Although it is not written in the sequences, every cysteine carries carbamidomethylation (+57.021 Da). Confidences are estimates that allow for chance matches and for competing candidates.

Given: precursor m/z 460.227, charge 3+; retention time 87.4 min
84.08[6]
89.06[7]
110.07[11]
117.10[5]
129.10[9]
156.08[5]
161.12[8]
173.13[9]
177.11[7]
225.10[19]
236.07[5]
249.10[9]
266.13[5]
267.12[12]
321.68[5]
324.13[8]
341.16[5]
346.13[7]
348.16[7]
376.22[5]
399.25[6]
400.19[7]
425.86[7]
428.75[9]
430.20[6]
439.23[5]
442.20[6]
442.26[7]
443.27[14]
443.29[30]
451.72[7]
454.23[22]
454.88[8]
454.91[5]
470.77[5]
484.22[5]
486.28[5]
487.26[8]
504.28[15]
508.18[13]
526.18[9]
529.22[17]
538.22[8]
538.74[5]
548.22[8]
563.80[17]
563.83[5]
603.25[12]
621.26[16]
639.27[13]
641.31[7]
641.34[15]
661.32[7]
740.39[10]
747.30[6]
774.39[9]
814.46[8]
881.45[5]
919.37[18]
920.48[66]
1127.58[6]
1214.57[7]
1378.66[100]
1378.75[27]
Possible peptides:
#1 N[+0.9840]HADSLVHQTQK, 0.99
Molecular formula: C57H91N19O21 | Cleavages seen: 8 of 11 | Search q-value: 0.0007 | Protein: Chaperone protein DnaK (dnaK, A0ABD6QWC7) | Position in protein: 531-542 | Species: Helicobacter pylori | Order not shown by the fragments: N1-H2, T10-K12
Ion assignments:
84.08[6] [?]
89.06[7] [?]
110.07[11] [immonium H]
117.10[5] [?]
129.10[9] [?]
156.08[5] [?]
161.12[8] [?]
173.13[9] [?]
177.11[7] [?]
225.10[19] [a2]
236.07[5] [b2-17]
249.10[9] [?]
266.13[5] [?]
267.12[12] [?]
321.68[5] [?]
324.13[8] [b3]
341.16[5] [?]
346.13[7] [?]
348.16[7] [?]
376.22[5] [y3]
399.25[6] [?]
400.19[7] [?]
425.86[7] [?]
428.75[9] [?]
430.20[6] [?]
439.23[5] [?]
442.20[6] [?]
442.26[7] [?]
443.27[14] [?]
443.29[30] [?]
451.72[7] [?]
454.23[22] [p-18^3+]
454.88[8] [?]
454.91[5] [?]
470.77[5] [y8^2+]
484.22[5] [?]
486.28[5] [?]
487.26[8] [y4-17]
504.28[15] [y4]
508.18[13] [b5-18]
526.18[9] [b5]
529.22[17] [?]
538.22[8] [?]
538.74[5] [?]
548.22[8] [?]
563.80[17] [y10^2+]
563.83[5] [?]
603.25[12] [?]
621.26[16] [b6-18]
639.27[13] [b6]
641.31[7] [?]
641.34[15] [y5]
661.32[7] [?]
740.39[10] [y6]
747.30[6] [?]
774.39[9] [?]
814.46[8] [?]
881.45[5] [?]
919.37[18] [?]
920.48[66] [?]
1127.58[6] [?]
1214.57[7] [b11-18]
1378.66[100] [p]
1378.75[27] [?]

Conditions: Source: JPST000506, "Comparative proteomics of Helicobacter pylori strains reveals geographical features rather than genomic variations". enzyme=trypsin.